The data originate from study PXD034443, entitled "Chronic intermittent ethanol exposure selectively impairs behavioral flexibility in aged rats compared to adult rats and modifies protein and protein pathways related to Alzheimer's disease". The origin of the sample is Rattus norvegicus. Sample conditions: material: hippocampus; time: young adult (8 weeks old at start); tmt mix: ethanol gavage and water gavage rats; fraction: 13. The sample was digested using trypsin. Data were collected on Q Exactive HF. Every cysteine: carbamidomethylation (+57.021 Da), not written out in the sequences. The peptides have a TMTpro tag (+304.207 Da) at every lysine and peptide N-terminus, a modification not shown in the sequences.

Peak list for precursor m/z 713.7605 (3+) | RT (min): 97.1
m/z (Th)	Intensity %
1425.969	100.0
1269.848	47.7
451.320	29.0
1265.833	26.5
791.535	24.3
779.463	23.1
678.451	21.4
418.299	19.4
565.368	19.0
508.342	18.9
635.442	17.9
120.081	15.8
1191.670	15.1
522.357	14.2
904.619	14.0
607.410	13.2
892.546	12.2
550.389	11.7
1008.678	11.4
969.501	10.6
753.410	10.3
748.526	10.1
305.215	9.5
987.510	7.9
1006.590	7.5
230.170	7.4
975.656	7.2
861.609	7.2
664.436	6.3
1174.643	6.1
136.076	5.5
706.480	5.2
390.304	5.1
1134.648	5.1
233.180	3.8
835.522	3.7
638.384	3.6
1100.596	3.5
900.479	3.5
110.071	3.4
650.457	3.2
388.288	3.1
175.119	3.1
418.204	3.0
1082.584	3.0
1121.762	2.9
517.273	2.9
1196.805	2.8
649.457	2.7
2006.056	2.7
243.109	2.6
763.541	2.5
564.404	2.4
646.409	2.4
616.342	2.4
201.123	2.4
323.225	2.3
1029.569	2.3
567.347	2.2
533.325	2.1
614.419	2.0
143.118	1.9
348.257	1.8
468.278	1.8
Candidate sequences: {"LFVDINQGLEVVGK": "99%"}
Modifications: only the fixed ones | Bonds covered: 13 of 13 | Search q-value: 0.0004 | Protein match: Inter alpha-trypsin inhibitor, heavy chain 4 (Itih4, F7EYF5) | Position in protein: 769-782 | Species: Rattus norvegicus | Precursor neutral mass: 2138.260 Da | Order taken from the database: none
Fragment matches: Imm-F at 120.081, cleaved tag at 305.215, a(1) at 390.304, b(1) at 418.299, y(1) at 451.320, y(2) at 508.342, b(2) at 565.368, y(8)++ at 567.347, y(3) at 607.410, b(3) at 664.436, y(4) at 706.480, b(4) at 779.463, y(5) at 835.522, b(5) at 892.546, b(6) at 1006.590, b(7) at 1134.648, b(8)-NH3 at 1174.643, b(8) at 1191.670